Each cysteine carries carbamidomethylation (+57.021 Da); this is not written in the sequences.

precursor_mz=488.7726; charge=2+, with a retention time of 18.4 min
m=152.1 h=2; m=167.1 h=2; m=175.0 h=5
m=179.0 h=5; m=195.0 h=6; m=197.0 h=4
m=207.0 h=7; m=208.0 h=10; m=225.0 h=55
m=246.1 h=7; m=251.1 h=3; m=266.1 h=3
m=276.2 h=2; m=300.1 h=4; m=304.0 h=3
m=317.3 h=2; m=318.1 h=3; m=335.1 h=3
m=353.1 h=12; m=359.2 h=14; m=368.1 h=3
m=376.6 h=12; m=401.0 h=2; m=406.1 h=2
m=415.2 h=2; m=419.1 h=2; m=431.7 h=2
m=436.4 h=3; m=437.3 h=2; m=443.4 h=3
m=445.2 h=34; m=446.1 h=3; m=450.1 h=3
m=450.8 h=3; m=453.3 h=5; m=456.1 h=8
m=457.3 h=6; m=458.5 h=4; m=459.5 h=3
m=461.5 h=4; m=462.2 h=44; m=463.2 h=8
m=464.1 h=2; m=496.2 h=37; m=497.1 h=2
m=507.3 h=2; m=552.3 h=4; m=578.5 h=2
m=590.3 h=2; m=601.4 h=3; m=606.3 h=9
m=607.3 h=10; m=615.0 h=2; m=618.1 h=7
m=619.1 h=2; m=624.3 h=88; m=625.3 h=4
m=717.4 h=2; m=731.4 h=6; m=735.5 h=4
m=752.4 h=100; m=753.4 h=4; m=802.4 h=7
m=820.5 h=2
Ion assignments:
y1: 175.0
y2: 246.1
y3: 359.2
y4: 496.2
y5: 624.3
y6: 752.4
y6^2: 376.6
y7^2: 445.2
b2: 225.0
b3: 353.1
b6: 731.4
b7: 802.4
y5-H2O: 606.3
y5-NH3: 607.3
y6-NH3: 735.5
b2-H2O: 207.0
b3-H2O: 335.1
a2: 197.0
a5: 590.3
y4 M+1: 497.1
y5 M+1: 625.3
y6 M+1: 753.4
Proposed peptide: SHKQHLAR
Match confidence: 0.99
Modified residues: none
Formula: C41H69N17O11
Calculated mass: 975.5362 Da
Cleavages seen: 7 of 7
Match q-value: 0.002
Measured neutral mass: 975.531 Da
Peptide ends: one end was not made by the enzyme

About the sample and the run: The study covers Mus musculus and Rattus norvegicus. Brain membranes solubilized in ComplexioLyte buffers, immunoprecipitated, run briefly on SDS-PAGE, silver-stained lanes cut into 2-3 sections, in-gel trypsin digestion; nanoLC C18 acetic acid/acetonitrile gradient, Orbitrap Elite positive mode, top-10 CID. Digestion: trypsin. Fragmentation by CID. Low-resolution MS/MS; allow 0.5 m/z on fragment masses.